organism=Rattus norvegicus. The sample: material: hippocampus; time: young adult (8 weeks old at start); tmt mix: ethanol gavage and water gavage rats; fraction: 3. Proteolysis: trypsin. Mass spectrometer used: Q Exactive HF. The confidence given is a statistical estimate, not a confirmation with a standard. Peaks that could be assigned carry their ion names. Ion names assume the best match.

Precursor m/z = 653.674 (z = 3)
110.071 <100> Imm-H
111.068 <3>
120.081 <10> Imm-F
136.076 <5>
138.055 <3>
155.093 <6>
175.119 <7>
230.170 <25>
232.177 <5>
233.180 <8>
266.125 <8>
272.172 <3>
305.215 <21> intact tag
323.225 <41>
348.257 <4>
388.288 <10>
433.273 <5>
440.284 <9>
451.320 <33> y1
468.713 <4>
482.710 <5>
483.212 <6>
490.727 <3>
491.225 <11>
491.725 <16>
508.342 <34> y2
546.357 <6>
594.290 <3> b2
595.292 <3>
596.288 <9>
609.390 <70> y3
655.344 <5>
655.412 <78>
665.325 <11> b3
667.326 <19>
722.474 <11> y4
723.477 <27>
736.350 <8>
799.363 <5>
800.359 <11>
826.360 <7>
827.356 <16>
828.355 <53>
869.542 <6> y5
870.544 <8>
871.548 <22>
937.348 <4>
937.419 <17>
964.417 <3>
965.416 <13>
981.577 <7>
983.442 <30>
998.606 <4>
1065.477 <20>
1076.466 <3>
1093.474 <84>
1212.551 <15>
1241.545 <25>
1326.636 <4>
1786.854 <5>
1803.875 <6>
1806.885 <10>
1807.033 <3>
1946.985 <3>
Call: [TMTpro]-C[Carbamidomethyl]EAC[Carbamidomethyl]HQFITGK[TMTpro] [0.99]
Molecular formula: C72[13C]14H137N19[15N]4O24S2
Monoisotopic mass: 1957.9999 Da
Share of listed intensity explained: 29%
Bond coverage: 7 of 10
Species: Rattus norvegicus
Residues whose order the peaks leave open: C1-E2, C4-Q6